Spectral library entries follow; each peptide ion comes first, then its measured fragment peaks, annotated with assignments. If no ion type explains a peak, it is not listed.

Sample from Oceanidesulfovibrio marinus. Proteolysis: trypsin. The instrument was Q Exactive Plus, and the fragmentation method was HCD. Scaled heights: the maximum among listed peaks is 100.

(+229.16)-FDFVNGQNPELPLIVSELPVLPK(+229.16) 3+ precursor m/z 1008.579
169.133	5	int. PV-CO
183.149	12	int. LP-CO
197.128	11	int. PV
211.144	30	int. LP
227.102	25	int. PE
230.170	6	whole tag
310.212	7	int. LPV
324.228	26	int. LPL
340.186	17	int. PEL
341.146	6	int. NPE
376.275	16	y1
391.770	6	y5 2+
423.296	12	int. PLIV
473.328	100	y2
586.412	19	y3
738.404	9	b4
782.533	89	y5
852.443	6	b5
895.618	10	y6
1037.525	12	b7
1111.694	7	y8
1151.568	36	b8
1377.661	10	b10
1490.747	28	b11
Estimated probability: 99%

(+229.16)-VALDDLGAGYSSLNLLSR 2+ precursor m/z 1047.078
175.119	30	y1
230.170	79	whole tag
262.151	11	y2
301.243	41	a1
329.238	85	b1
400.275	52	b2
513.359	36	b3
628.386	80	b4
743.413	100	b5
856.498	24	b6
889.512	11	y8
913.517	16	b7
984.556	20	b8
1038.073	25	p-H2O 2+
1038.571	35	p-NH3 2+
1041.580	9	b9
1109.594	18	y10
1204.639	10	b10
1237.653	27	y12
1350.738	51	y13
1465.763	37	y14
1580.796	14	y15
1693.874	10	y16
1764.912	25	y17
Estimated probability: 99%